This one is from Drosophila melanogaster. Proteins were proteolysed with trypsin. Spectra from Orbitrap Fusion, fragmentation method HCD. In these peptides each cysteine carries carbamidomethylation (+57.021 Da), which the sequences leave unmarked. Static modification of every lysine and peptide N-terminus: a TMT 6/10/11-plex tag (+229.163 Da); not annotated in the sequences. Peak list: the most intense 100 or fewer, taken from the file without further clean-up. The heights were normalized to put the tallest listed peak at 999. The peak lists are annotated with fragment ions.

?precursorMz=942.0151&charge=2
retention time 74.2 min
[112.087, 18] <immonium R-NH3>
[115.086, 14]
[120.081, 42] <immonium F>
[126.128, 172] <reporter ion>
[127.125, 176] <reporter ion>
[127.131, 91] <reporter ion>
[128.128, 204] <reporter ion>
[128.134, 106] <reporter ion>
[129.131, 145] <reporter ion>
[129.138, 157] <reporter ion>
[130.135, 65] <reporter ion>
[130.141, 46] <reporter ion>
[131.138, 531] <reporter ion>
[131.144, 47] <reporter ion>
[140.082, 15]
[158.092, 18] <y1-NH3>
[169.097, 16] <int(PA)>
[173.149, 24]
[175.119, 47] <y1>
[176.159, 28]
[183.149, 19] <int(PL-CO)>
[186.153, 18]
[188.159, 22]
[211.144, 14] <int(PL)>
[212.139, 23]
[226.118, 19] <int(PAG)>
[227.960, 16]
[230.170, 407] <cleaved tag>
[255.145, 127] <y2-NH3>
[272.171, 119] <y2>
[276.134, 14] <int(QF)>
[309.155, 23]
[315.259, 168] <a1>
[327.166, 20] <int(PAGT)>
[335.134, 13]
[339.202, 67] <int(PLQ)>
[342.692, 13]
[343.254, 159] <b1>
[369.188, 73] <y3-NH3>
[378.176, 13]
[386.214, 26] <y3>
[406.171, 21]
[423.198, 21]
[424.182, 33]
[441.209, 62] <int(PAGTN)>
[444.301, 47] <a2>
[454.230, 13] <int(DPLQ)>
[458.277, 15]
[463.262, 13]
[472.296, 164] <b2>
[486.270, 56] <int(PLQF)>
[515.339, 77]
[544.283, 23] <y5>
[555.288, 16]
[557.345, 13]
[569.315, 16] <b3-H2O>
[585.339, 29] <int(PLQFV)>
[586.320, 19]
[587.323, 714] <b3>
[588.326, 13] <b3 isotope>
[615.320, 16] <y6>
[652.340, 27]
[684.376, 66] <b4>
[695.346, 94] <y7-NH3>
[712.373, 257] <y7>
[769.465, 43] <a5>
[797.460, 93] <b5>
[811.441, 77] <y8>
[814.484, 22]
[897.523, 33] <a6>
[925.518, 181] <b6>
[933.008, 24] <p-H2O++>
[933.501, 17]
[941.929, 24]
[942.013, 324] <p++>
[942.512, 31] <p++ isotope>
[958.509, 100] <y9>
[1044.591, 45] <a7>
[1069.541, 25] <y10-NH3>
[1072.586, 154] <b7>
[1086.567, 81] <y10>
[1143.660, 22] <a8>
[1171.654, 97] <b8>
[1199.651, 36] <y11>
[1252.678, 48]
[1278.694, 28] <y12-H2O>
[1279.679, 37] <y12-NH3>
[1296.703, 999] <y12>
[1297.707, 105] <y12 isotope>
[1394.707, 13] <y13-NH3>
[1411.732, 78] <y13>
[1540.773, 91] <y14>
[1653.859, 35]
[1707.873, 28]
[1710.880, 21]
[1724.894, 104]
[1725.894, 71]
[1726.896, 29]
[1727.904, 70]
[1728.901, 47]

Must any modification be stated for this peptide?
No.

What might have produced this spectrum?
IEDPLQFVPAGTNPR
Reliability: 0.99

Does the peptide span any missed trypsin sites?
Missed cleavages: none.

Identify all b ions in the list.
b1, b2, b3, b4, b5, b6, b7 and b8.

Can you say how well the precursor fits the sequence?
Theoretical m/z = 942.0149, thus error = +0.3 ppm.